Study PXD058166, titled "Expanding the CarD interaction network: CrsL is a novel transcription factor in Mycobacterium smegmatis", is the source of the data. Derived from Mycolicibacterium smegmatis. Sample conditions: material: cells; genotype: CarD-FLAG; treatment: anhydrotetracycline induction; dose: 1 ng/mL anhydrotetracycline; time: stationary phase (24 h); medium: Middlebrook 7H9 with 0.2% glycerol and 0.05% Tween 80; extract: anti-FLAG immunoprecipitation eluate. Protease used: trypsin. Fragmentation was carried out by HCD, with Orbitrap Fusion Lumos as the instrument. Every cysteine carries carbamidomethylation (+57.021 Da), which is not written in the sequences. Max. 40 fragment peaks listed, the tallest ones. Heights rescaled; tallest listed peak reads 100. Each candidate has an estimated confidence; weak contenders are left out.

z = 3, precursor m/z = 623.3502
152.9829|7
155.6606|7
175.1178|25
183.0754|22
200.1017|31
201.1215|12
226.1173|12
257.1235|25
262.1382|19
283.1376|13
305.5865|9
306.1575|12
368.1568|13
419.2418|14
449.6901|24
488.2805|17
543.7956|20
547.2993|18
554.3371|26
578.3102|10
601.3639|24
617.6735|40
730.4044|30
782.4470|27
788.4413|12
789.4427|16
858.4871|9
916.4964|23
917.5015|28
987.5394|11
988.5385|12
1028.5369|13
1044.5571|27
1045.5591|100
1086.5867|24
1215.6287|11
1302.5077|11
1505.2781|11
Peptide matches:
* RLVANVEGGNKELEALR (90%)
Modified residues: none
Monoisotopic mass: 1867.0276 Da
Precursor mass error: +0.6 ppm
Share of listed intensity explained: 32%
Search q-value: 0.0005
Organism: Mycolicibacterium smegmatis
Measured neutral mass: 1867.029 Da
Order not fixed by the main ion series: R1-N5, G8-K11, E14-L16
Fragment ions: {"175.1178": "y1", "488.2805": "y4", "543.7956": "y10++", "554.3371": "b5", "601.3639": "y5", "617.6735": "prec-NH3+++", "730.4044": "y6", "782.4470": "b7", "1086.5867": "y10", "1215.6287": "y11"}
Likely also present: AQGAQQIQLMR, 2+, precursor 622.33. Ions: b2 200.1017, b3 257.1235, y2 306.1575, y3 419.2418, y4 547.2993, y6 788.4413, y7 916.4964, y8 987.5394, y9 1044.5571